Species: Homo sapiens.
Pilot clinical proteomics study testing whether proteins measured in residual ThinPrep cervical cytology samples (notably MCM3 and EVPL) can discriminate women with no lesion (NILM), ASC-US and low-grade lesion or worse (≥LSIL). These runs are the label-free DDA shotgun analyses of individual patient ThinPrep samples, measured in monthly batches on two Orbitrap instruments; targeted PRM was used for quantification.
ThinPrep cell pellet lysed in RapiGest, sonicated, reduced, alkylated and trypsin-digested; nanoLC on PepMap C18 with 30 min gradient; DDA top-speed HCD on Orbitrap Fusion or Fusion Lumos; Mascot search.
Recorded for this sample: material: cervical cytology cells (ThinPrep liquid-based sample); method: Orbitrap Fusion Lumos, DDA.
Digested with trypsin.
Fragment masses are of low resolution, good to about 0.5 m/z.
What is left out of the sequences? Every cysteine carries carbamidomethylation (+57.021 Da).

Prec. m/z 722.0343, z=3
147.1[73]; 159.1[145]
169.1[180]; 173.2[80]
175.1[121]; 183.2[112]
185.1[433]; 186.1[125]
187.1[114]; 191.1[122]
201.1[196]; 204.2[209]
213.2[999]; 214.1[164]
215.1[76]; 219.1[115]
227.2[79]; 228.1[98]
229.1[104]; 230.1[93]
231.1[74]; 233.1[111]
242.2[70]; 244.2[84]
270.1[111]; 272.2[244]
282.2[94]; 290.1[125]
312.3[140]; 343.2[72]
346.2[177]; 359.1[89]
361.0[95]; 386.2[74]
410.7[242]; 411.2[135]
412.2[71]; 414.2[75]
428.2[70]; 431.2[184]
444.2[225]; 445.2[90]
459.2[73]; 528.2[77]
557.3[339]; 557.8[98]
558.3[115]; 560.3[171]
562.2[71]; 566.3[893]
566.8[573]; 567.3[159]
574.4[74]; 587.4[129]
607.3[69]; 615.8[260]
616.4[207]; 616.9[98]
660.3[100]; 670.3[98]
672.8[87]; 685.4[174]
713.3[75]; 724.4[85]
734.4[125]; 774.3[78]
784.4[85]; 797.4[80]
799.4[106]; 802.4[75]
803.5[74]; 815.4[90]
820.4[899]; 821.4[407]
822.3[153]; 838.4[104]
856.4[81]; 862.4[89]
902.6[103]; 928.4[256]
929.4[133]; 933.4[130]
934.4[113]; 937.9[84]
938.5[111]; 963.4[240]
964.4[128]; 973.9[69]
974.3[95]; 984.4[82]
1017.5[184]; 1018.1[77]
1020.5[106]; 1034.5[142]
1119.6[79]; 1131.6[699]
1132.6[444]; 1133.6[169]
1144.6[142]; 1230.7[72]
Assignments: 175.1 -> y1 | 431.2 -> y4 | 820.4 -> y7 | 933.4 -> y8 | 1119.6 -> y9 | 838.4 -> y14^2 | 902.6 -> y15^2 | 938.5 -> y16^2 | 219.1 -> b2 | 290.1 -> b3 | 361.0 -> b4 | 660.3 -> b7 | 459.2 -> b9^2 | 616.4 -> b11^2 | 672.8 -> b12^2 | 414.2 -> y4-NH3 | 201.1 -> b2-H2O | 607.3 -> b11-H2O^2 | 191.1 -> a2 | 560.3 -> y5 or y9^2 | 159.1 -> imm W | 821.4 -> y7 iso1
Best candidate: MSAAEAVKEKWLPYEAGQR
Posterior probability: 99%
Precursor mass error: +1.3 ppm; Explained intensity: 23%; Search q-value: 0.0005; Protein's organism: Homo sapiens; Precursor neutral mass: 2163.081 Da